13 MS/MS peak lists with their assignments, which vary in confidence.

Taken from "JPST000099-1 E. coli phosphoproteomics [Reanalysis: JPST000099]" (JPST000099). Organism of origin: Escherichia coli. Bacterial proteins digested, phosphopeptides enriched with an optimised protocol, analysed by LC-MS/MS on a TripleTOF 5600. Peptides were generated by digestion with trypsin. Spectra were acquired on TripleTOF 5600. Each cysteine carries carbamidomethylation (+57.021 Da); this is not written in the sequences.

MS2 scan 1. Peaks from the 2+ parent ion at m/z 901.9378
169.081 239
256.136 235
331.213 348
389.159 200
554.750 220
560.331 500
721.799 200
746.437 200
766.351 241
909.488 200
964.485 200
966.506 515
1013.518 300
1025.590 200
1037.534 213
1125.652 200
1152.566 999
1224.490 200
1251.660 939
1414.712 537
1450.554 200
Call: TTADYVDAGYWAASAIK
Est. probability: 0.90
Calculated mass: 1801.8523 Da | Stretches of unproven order: T1-D4, Y10-W11, A12-K17
Assigned peaks:
ion	m/z
b4+	389.159
y6+	560.331
y8+	909.488
y9+	966.506
y10+	1037.534
y11+	1152.566
y12+	1251.660
y13+	1414.712

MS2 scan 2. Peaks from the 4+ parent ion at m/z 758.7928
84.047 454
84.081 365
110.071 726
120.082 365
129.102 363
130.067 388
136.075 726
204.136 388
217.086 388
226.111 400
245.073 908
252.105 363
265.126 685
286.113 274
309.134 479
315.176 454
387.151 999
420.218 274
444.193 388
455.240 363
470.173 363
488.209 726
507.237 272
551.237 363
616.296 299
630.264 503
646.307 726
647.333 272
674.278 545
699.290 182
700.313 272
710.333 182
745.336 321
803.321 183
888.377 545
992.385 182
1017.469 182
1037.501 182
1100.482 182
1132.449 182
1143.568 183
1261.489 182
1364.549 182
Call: RDDTWVDEDEYEDDEEYEDENHGK
Est. probability: 0.90
Calculated mass: 3031.1388 Da | Stretches of unproven order: R1-T4, V6-D7, E8-D9, Y11-D13, D14-E20, N21-H22, G23-K24
Assigned peaks:
ion	m/z
immonium K-NH3	84.081
immonium H	110.071
y1-H2O+	129.102
immonium Y	136.075
y2+	204.136
y4+	455.240
b4+	488.209
b5+	674.278
b7+	888.377
b9+	1132.449
b10+	1261.489
y11+	1364.549

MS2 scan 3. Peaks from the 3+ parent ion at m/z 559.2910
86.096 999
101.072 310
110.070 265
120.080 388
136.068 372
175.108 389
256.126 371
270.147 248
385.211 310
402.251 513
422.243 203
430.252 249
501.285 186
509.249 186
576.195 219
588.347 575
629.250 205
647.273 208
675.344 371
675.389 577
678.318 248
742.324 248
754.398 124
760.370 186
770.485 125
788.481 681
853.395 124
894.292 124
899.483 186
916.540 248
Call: TNNDTTLQLSSVLNR
Est. probability: 0.90
Calculated mass: 1674.8537 Da | Stretches of unproven order: T1-T6, L7-L9, S11-V12, L13-R15
Assigned peaks:
ion	m/z
immonium L/I	86.096
immonium Q	101.072
y3+	402.251
y5+	588.347
b6-H2O+	629.250
b6+	647.273
y6+	675.389
b7-H2O+	742.324
y8-NH3+	899.483

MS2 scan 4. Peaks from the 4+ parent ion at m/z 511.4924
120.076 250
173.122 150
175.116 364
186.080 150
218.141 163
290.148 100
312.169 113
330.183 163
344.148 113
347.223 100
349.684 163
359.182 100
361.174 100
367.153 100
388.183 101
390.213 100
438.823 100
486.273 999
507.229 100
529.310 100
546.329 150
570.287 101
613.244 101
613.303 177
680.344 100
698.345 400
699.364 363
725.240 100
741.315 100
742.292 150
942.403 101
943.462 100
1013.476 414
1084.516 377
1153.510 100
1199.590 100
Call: TVTHMQDEAANFPDPVDR
Est. probability: 0.90
Calculated mass: 2041.9164 Da | Stretches of unproven order: T1-E8, A10-F12, P13-D14, P15-V16
Assigned peaks:
ion	m/z
y1+	175.116
y2+	290.148
y6++	349.684
y4+	486.273
b9++	507.229
y6-H2O+	680.344
y6+	698.345
b8+	942.403
y9-NH3+	1013.476
y10-NH3+	1084.516

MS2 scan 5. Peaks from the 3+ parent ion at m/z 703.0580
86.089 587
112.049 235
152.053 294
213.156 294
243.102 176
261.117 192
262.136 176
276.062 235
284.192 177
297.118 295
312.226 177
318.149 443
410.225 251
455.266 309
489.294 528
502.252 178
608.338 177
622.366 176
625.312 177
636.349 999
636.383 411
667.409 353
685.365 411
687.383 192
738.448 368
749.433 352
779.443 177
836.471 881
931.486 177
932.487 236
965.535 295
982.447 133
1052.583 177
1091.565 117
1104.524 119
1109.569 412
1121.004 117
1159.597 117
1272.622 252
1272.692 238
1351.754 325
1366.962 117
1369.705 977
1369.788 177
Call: IVIVANGAPYGSESLFNSLR
Est. probability: 0.90
Calculated mass: 2106.1110 Da | Stretches of unproven order: I1-V2, I3-G7, G11-E13, F16-R20
Assigned peaks:
ion	m/z
b2+	213.156
internal VIV	312.226
y7-NH3++	410.225
y5+	636.349
b7+	667.409
b8+	738.448
y6+	749.433
y7+	836.471
y10-H2O+	1091.565
y10+	1109.569
y11+	1272.622

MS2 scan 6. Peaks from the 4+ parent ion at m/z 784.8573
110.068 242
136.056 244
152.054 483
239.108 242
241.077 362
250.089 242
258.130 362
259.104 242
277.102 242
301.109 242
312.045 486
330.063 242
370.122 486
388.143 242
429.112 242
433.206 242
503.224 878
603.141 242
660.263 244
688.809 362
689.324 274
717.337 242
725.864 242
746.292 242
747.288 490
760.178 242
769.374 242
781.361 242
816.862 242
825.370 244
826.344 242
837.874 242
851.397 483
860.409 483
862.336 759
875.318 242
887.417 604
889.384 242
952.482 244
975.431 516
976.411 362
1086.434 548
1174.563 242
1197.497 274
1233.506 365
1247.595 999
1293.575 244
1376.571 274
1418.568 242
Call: HMTADAAAHEVIEGQASALEELDDEY[Phospho]LK
Est. probability: 0.90
Calculated mass: 3135.3744 Da | Stretches of unproven order: H1-I12, A18-L19, D24-E25, Y26-K28
Assigned peaks:
ion	m/z
y3+	503.224
b13++	688.809
b14++	717.337
y5+	747.288
b15++	781.361
b16++	816.862
b17-H2O++	851.397
b17++	860.409
y6+	862.336
b18-NH3++	887.417
y7+	975.431
y8-H2O+	1086.434
y9+	1233.506
b12+	1247.595

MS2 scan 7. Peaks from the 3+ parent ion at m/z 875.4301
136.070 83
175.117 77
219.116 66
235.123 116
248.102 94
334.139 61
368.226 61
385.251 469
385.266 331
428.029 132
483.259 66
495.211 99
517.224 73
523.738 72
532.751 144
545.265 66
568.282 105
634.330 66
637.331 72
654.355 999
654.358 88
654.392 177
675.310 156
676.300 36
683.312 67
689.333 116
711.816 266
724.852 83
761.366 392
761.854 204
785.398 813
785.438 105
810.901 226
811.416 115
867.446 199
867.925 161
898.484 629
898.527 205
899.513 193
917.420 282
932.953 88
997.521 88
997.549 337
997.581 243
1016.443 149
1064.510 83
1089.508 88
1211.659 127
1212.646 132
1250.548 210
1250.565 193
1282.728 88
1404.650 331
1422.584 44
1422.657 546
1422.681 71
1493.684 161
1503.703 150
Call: [Acetyl]-ATPHINAEM[Oxidation]GDFADVVLMPGDPLR
Est. probability: 0.90
Calculated mass: 2623.2411 Da | Stretches of unproven order: A1-A13, D14-V15, P19-D21, P22-L23
Assigned peaks:
ion	m/z
y1+	175.117
internal DFA	334.139
y3-NH3+	368.226
y3+	385.251
y4-NH3+	483.259
y6-NH3+	637.331
y6+	654.358
y7+	785.398
y8+	898.484
y9+	997.549
y11+	1211.659

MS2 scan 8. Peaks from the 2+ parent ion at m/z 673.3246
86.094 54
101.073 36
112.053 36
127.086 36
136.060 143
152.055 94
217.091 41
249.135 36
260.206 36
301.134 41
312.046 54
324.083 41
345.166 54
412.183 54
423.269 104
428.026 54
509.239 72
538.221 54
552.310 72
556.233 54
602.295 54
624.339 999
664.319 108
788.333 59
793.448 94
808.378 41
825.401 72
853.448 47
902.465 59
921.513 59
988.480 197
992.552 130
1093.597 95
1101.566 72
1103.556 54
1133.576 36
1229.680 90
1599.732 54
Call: T[Phospho]ATAQQLEYLK
Est. probability: 0.98
Calculated mass: 1344.6326 Da | Stretches of unproven order: T1-A2, Q6-L7, Y9-K11
Assigned peaks:
ion	m/z
immonium Q	101.073
y3+	423.269
y4+	552.310
parent-H3PO4++	624.339
parent-H2O++	664.319
y6+	793.448
y7+	921.513
b9-H3PO4+	988.480
y8+	992.552
y9+	1093.597
b10-H3PO4+	1101.566

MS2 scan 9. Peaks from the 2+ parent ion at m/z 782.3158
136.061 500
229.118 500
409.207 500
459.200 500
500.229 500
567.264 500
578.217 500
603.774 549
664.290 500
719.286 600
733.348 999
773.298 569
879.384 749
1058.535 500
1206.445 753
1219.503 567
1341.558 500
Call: DLETQSQDGT[Phospho]FDK
Est. probability: 0.55
Other possibilities: DLETQS[Phospho]QDGTFDK (0.45)
Same sequence; the site is what is uncertain.
Assigned peaks for the first candidate:
ion	m/z
b2+	229.118
y3+	409.207
b4+	459.200
y6-H3PO4+	664.290
parent-H2O++	773.298
y8-H3PO4+	879.384
y10+	1206.445

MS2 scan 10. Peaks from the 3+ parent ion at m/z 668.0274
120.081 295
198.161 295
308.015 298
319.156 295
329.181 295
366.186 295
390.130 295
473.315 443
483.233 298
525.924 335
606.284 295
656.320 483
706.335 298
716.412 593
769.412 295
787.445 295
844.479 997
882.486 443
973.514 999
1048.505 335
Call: IINELEGIFEGAGWNVIK
Est. probability: 0.90
Calculated mass: 2001.0571 Da | Stretches of unproven order: I1-G7, G13-W14, N15-K18
Assigned peaks:
ion	m/z
immonium F	120.081
y4+	473.315
y6+	716.412
b7+	769.412
y7+	787.445
y8+	844.479
b8+	882.486
y9+	973.514

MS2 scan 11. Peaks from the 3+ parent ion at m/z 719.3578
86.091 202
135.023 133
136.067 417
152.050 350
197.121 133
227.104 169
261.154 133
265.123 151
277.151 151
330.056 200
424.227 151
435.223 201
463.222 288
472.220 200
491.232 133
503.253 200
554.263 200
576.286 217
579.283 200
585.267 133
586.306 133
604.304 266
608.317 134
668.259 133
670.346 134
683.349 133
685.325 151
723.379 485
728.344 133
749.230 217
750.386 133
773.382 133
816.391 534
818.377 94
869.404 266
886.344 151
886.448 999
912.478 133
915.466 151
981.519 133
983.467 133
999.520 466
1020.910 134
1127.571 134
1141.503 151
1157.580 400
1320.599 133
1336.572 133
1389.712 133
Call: LPEYTPDVNQLYDALYNK
Est. probability: 0.90
Calculated mass: 2155.0474 Da | Stretches of unproven order: L1-Y4, P6-D7, D13-L15, N17-K18
Assigned peaks:
ion	m/z
y2+	261.154
y3+	424.227
internal LYDA	463.222
b4+	503.253
internal PDVNQ	554.263
b5+	604.304
b6-H2O+	683.349
y6+	723.379
b7+	816.391
y7-NH3+	869.404
y7+	886.448
b8+	915.466
y8-H2O+	981.519
y8+	999.520
y9+	1127.571
b10+	1157.580

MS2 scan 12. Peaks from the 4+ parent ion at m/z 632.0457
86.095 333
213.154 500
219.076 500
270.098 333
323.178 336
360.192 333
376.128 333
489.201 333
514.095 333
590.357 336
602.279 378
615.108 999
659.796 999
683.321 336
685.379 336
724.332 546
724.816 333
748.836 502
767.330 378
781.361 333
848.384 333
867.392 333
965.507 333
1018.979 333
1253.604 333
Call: DMEILTYVLEGTVEHQDSM[Oxidation]GNK
Est. probability: 0.60
Assigned peaks:
ion	m/z
immonium L/I	86.095
a2+	219.076
b4+	489.201
b5+	602.279
y12++	659.796
b7-H2O+	848.384
y18++	1018.979

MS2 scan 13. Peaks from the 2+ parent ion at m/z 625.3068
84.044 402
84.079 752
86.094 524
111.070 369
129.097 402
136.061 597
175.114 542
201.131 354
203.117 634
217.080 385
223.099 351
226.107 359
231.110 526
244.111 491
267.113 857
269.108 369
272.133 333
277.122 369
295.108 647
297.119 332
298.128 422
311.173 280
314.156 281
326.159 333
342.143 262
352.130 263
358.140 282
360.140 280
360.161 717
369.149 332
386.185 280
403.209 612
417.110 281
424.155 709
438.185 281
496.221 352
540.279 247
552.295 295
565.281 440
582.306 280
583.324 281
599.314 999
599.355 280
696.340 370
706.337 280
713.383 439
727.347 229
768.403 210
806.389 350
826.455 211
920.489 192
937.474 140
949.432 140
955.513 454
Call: M[Oxidation]FEINPVNNR
Est. probability: 0.90
Calculated mass: 1248.5921 Da | Stretches of unproven order: M1-F2, N5-V7, N8-R10
Assigned peaks:
ion	m/z
immonium E-H2O	84.044
immonium L/I	86.094
a2+	267.113
y2-NH3+	272.133
b2+	295.108
internal NPV	311.173
b3-CH4SO+	360.161
y3-NH3+	386.185
y3+	403.209
b3+	424.155
y5-NH3+	582.306
y6-NH3+	696.340
y6+	713.383
y7+	826.455
y8-H2O+	937.474
y8+	955.513